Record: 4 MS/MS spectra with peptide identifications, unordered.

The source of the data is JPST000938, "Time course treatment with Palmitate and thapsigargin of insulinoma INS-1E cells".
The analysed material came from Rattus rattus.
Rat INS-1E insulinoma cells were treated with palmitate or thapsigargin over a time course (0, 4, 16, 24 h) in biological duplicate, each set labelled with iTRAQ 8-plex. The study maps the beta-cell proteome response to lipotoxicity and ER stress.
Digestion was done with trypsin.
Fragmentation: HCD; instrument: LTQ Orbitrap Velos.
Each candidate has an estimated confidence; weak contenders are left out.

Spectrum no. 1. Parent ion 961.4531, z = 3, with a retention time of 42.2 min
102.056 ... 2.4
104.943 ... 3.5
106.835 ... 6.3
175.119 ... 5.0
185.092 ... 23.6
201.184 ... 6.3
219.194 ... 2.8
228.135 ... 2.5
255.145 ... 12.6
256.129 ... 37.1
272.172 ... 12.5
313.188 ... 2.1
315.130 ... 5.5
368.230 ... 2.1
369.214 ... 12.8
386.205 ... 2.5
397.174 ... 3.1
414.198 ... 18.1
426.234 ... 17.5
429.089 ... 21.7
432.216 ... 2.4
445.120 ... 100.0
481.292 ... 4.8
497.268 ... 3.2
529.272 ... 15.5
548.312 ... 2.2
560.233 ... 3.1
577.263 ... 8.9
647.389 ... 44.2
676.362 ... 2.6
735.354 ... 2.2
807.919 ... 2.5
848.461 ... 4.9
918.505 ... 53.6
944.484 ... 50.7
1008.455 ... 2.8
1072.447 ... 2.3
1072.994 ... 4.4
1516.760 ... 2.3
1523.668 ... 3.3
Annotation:
y1 175.119
y4 432.216
y5 529.272
y6++ 481.292
y9++ 676.362
y15++ 1008.455
b2 185.092
b3 256.129
b4 369.214
b5 426.234
b6 497.268
a3 228.135
internal AALG 313.188
imm(E) 102.056
Likeliest peptide: [Acetyl]-AAALGAGGGAGAGDDDFDQFDK[iTRAQ8plex]PGAER
Confidence: fairly confident
Mass error: -1.6 ppm | Bonds covered: 11 of 26

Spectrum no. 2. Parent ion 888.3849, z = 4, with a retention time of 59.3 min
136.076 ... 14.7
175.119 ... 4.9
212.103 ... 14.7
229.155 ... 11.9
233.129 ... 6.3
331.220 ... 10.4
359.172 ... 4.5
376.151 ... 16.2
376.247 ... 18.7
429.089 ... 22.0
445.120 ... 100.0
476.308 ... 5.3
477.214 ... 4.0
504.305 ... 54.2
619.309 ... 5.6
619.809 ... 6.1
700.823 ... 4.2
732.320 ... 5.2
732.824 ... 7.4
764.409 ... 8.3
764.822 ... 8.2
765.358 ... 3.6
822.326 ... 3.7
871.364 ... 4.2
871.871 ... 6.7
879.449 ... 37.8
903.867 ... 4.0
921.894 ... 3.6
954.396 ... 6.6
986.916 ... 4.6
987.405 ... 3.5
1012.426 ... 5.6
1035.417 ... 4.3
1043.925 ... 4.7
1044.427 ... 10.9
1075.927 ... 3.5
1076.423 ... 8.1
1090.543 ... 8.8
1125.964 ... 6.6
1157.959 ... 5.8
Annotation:
y1 175.119
y2 331.220
y17++ 1075.927
b1 376.247
b2 504.305
b4 764.409
b5 879.449
b7 1090.543
y17-CH4SO++ 1043.925
a2 476.308
internal PNF 359.172
internal PYD 376.151
imm(Y) 136.076
y17-CH4SO++ 13C 1044.427
y17++ 13C 1076.423
Likeliest peptide: [iTRAQ8plex]-AQPYDPNFYDETYDYGGFTM[Oxidation]M[Oxidation]FDDRR
Confidence: fairly confident
Mass error: +0.9 ppm | Bonds covered: 8 of 25

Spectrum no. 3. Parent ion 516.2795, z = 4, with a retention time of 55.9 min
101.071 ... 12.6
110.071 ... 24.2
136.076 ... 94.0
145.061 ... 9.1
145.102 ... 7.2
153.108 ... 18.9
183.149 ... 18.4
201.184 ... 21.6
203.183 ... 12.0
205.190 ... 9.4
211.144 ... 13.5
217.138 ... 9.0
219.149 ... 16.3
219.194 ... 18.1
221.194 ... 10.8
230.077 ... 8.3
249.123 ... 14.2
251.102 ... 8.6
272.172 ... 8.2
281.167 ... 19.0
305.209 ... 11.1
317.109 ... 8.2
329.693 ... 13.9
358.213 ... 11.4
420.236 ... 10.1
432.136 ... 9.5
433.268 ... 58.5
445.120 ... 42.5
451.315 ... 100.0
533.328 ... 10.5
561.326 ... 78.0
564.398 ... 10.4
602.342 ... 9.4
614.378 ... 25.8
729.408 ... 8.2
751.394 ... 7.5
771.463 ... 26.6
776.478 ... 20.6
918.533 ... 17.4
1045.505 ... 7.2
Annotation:
y1 451.315
y2 614.378
y3 729.408
y7 1045.505
y11++ 751.394
b1 433.268
b2 561.326
b4 771.463
b5 918.533
a2 533.328
internal SG 145.061
internal PL-CO 183.149
internal PL 211.144
internal GGD 230.077
internal SGGD 317.109
internal PLF 358.213
imm(Q) 101.071
imm(Y) 136.076
cleaved tag 305.209
Likeliest peptide: [iTRAQ8plex]-QQPLFVSGGDDYK[iTRAQ8plex]
Confidence: confident
Mass error: -5.0 ppm | Bonds covered: 8 of 12 | Protein match: Coatomer subunit alpha (Copa, G3V6T1)

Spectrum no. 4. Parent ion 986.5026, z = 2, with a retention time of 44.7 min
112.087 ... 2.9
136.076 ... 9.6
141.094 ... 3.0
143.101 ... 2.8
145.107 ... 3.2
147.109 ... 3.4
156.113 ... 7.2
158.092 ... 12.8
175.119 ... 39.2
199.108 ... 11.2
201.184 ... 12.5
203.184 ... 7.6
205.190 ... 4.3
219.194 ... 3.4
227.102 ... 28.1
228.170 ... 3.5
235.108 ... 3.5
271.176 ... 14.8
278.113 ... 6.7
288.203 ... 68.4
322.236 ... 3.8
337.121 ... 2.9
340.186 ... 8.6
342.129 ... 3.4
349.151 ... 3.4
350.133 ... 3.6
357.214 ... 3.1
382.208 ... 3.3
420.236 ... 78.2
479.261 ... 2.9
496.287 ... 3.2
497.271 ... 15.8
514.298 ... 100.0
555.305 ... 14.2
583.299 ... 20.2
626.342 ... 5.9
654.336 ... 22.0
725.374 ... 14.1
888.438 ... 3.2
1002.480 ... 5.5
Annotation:
y1 175.119
y2 288.203
y4 514.298
b1 420.236
b2 583.299
b3 654.336
b4 725.374
b5 888.438
b6 1002.480
y1-NH3 158.092
y2-NH3 271.176
y4-H2O 496.287
y4-NH3 497.271
a2 555.305
a3 626.342
internal PE-CO 199.108
internal PE 227.102
internal YA 235.108
internal YN 278.113
internal PEL 340.186
internal EDP 342.129
internal AYN 349.151
imm(R-NH3) 112.087
imm(Y) 136.076
Likeliest peptide: [iTRAQ8plex]-DYAAYNVLEDPELR
Confidence: confident
Mass error: +0.7 ppm | Bonds covered: 9 of 13 | Protein match: Glutaredoxin-related protein 5, mitochondrial (Glrx5, D4ADD7)